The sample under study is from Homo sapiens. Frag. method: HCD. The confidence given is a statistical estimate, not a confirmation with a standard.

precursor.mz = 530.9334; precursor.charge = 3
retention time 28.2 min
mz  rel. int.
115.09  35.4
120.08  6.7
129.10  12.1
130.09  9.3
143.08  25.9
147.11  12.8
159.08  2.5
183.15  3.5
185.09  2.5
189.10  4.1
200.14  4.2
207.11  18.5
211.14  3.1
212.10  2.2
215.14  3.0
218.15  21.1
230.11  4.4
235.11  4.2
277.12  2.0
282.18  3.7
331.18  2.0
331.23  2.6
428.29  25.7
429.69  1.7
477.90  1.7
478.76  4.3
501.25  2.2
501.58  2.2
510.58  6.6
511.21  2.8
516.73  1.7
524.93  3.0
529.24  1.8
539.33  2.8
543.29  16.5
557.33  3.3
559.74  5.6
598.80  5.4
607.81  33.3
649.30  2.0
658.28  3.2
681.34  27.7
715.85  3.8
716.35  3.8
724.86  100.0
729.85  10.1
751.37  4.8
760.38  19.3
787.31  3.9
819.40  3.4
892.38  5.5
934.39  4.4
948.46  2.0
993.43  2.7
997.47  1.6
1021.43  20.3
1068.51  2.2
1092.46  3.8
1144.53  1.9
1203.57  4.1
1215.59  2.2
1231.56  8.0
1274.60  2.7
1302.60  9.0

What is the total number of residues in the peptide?
Its length is 14 residues.

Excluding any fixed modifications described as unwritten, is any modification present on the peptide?
No, there is none to report.

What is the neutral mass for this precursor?
Take the m/z, subtract 1.00728, multiply what remains by 3, and you get 1589.778 Da.

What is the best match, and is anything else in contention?
AASFEERNEEPLAK
Estimated confidence: 99%

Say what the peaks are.
115.09 (a(2)) | 120.08 (F immonium) | 129.10 (y(1)-H2O) | 130.09 (y(1)-NH3) | 143.08 (b(2)) | 147.11 (y(1)) | 159.08 (internal-AS) | 183.15 (internal-PL-CO) | 200.14 (y(2)-H2O) | 207.11 (internal-SF-CO) | 211.14 (internal-PL) | 212.10 (b(3)-H2O) | 218.15 (y(2)) | 230.11 (b(3)) | 235.11 (internal-SF) | 277.12 (internal-FE) | 282.18 (internal-PLA) | 331.23 (y(3)) | 428.29 (y(4)) | 478.76 (y(8)^2) | 524.93 (parent-H2O^3) | 529.24 (internal-EERN) | 539.33 (y(5)-H2O) | 543.29 (y(9)^2) | 557.33 (y(5)) | 598.80 (y(10)-H2O^2) | 607.81 (y(10)^2) | 681.34 (y(11)^2) | 715.85 (y(12)-H2O^2) | 716.35 (y(12)-NH3^2) | 724.86 (y(12)^2) | 751.37 (y(13)-H2O^2) | 760.38 (y(13)^2)

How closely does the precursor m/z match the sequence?
Using the theoretical m/z of 530.9301, one obtains an error of +6.2 ppm.

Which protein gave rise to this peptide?
tRNA:m(4)X modification enzyme TRM13 homolog (TRMT13, Q9NUP7), residues 284 to 297.

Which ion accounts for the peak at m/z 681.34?
The m/z 681.34 peak is y(11)^2, meaning the last 11 residues (FEERNEEPLAK), charge 2+.

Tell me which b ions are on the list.
b2 and b3.